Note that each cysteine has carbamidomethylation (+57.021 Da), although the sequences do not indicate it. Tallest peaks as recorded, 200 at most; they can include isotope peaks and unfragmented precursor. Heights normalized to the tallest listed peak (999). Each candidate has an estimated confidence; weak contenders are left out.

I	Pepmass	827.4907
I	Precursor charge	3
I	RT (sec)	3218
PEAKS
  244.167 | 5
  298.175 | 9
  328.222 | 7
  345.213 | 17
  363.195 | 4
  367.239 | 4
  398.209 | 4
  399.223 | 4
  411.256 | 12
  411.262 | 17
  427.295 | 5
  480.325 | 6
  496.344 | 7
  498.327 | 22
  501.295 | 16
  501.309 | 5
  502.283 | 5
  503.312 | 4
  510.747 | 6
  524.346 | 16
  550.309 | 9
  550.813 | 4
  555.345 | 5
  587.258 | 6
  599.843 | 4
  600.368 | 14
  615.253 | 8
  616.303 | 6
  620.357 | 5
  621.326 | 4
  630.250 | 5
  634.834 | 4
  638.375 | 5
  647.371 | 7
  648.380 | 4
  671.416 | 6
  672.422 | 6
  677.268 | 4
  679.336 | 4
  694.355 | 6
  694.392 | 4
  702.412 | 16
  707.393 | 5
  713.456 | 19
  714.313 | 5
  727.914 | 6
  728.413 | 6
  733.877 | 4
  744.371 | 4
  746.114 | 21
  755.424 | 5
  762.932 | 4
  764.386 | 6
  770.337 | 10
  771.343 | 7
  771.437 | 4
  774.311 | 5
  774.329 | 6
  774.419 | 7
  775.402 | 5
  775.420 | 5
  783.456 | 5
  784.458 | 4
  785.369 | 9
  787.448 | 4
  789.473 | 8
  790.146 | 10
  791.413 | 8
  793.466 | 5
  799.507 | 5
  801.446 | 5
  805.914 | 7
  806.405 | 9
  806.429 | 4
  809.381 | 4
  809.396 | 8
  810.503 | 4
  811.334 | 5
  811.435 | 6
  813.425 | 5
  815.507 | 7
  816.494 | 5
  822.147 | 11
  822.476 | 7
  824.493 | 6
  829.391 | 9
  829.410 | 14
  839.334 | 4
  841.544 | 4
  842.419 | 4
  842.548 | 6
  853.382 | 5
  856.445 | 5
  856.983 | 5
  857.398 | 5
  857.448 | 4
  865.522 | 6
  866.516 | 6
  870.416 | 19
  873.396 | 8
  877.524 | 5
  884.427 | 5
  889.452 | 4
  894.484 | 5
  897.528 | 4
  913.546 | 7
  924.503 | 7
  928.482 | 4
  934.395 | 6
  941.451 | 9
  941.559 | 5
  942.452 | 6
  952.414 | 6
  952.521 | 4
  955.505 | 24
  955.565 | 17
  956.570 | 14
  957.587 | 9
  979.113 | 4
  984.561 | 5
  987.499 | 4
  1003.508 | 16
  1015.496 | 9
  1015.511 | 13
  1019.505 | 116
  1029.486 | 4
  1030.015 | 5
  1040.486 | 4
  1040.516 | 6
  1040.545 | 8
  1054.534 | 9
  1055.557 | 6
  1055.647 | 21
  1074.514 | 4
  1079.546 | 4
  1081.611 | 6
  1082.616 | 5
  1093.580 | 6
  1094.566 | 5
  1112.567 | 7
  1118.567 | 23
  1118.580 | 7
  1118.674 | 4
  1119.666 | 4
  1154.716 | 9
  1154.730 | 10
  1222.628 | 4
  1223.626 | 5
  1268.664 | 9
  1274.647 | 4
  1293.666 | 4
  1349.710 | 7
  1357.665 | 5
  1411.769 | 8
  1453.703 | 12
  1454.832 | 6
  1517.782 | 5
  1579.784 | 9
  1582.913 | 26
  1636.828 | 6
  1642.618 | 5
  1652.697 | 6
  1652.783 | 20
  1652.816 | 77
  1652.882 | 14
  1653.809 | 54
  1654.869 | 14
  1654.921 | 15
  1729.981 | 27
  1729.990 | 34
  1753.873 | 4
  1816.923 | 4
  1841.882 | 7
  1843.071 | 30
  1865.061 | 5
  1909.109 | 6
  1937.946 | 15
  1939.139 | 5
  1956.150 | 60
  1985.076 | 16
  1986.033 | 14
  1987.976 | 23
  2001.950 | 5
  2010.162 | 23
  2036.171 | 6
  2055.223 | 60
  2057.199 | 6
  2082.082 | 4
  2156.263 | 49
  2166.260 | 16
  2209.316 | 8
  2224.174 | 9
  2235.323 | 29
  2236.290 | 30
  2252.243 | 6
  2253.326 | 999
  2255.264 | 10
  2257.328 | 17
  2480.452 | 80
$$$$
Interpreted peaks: 244.167 y2 +PK; 345.213 y3 +T; 501.295 y5 +GV; 600.368 y6 +V; 713.456 y7 +L; 841.544 y8 +K; 1055.647 y10 +VD; 1154.716 y11 +V; 1454.832 y14 +NGE; 727.914 y14++; 1582.913 y15 +K; 1729.981 y16 +F; 1843.071 y17 +I; 1956.150 y18 +L; 2055.223 y19 +V; 2156.263 y20 +T; 2253.326 y21 +P; 789.473 y22+++ +I; 762.932 b14++; 783.456 y15-NH3++; 856.983 y16-NH3++; 1939.139 y18-NH3; 2235.323 y21-H2O; 2236.290 y21-NH3; 2480.452 p; 298.175 PTV internal; 411.262 IPTV internal; 524.346 PTVLI internal; 671.416 PTVLIF internal; 728.413 y14++ isotope
What it could be: {"NIPTVLIFKNGEVVDKLVGVTPK": "confident"}
Calculated mass: 2479.4414 Da
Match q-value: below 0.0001
From protein: Thioredoxin (trxA, A0A3M7L998)
Neutral mass: 2479.450 Da
Residues the ladder does not order: N10-E12, G19-V20, P22-K23

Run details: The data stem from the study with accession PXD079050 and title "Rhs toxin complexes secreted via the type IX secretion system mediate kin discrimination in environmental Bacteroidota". The analysed material came from Chryseobacterium nematophagum. Sample conditions: material: culture supernatant (secreted proteins); time: overnight culture; extract: TCA precipitation. Proteins were proteolysed with trypsin. Instrument used: timsTOF HT.